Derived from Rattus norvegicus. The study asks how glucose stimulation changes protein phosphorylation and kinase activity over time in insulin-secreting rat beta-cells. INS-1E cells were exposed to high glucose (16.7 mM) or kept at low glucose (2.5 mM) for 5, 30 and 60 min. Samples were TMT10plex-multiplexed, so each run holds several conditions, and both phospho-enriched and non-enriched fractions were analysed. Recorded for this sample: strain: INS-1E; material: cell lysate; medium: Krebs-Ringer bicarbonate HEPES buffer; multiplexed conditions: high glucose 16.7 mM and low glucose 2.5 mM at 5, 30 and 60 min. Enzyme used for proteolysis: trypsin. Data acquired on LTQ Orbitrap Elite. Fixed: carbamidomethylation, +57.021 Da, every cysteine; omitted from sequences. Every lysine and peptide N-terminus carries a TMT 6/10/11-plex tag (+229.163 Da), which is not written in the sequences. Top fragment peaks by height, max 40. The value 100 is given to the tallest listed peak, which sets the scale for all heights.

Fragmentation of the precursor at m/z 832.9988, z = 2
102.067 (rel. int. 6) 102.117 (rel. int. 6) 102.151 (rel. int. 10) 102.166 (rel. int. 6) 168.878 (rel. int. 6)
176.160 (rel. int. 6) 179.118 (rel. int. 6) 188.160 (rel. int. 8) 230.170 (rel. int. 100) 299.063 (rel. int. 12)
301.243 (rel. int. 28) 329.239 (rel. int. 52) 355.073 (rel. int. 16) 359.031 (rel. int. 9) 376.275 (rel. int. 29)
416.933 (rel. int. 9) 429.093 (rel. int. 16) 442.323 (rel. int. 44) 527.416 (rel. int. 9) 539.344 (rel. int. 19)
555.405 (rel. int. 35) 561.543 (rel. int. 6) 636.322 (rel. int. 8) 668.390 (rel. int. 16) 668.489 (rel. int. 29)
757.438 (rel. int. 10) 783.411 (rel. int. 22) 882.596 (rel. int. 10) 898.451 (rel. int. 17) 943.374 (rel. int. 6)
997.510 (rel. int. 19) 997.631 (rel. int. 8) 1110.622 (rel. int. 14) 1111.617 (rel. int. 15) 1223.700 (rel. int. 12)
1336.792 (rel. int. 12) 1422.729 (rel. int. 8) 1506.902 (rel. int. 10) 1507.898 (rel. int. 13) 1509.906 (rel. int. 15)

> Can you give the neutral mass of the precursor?
In daltons, 1663.983, from (m/z − 1.00728) × 2.

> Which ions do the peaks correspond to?
whole tag	230.17
a1+	301.24
b1+	329.24
y1+	376.28
b2+	442.32
a3+	527.42
y2+	539.34
b3+	555.41
y3+	668.39
b4+	668.49
y4+	783.41
b6+	882.60
y5+	898.45
y6+	997.51
b7+	997.63

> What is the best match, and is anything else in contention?
1. VLLLVDDEYK	99%

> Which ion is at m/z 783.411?
It is y4+ at m/z 783.411: the last 4 residues (DEYK), charge 1+.

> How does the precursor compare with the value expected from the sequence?
Computed m/z 832.9974, giving +1.7 ppm error.

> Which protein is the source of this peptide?
ER membrane protein complex subunit 1 (Emc1, A0A8I5ZYA8), residues 642 to 651.

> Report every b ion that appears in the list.
b1, b2, b3, b4, b6 and b7.